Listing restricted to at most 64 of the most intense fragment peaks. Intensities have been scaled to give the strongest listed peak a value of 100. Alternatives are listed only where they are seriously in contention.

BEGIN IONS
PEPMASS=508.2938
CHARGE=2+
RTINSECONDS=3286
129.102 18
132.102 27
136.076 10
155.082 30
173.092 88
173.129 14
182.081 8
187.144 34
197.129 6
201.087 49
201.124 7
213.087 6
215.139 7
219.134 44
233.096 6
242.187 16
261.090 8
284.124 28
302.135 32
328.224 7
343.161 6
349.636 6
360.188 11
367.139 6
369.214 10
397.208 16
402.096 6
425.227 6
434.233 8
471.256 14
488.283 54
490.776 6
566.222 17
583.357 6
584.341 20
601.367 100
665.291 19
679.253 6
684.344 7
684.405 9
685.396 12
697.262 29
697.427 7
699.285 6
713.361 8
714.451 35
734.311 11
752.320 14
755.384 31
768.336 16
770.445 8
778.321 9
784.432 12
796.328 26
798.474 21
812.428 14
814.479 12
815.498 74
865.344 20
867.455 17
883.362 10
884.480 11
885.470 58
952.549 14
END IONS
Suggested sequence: AETILKNNI
P(correct): 99%
Explained intensity: 56% | Bond coverage: 7 of 8 | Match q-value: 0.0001 | Protein match: Double-stranded RNA-binding protein Staufen homolog 1 (STAU1, O95793) | Protein positions: 468-476 | Residues whose order the peaks leave open: A1-E2
Matched peaks:
132.102 y1
173.092 a2
187.144 int(TI-CO)
197.129 int(TI-H2O)
201.087 b2
215.139 int(TI)
242.187 int(LK)
284.124 b3-H2O
302.135 b3
328.224 int(TIL)
343.161 y3-NH3
360.188 y3
397.208 b4-H2O
434.233 b8-NH3(2+)
471.256 y4-NH3
488.283 y4
584.341 y5-NH3
601.367 y5
697.427 y6-NH3
714.451 y6
770.445 b7
798.474 y7-NH3
815.498 y7
867.455 b8-NH3
884.480 b8

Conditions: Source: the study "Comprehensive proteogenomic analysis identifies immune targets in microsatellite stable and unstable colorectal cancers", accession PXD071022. The sample under study is from Homo sapiens. Experimental condition: material: primary tumor tissue (sigmoid colon); clinical group: colon adenocarcinoma; extract: HLA class I peptides (W6/32 immunoprecipitation). No protease was used to prepare these peptides. Spectra were acquired on Orbitrap Ascend.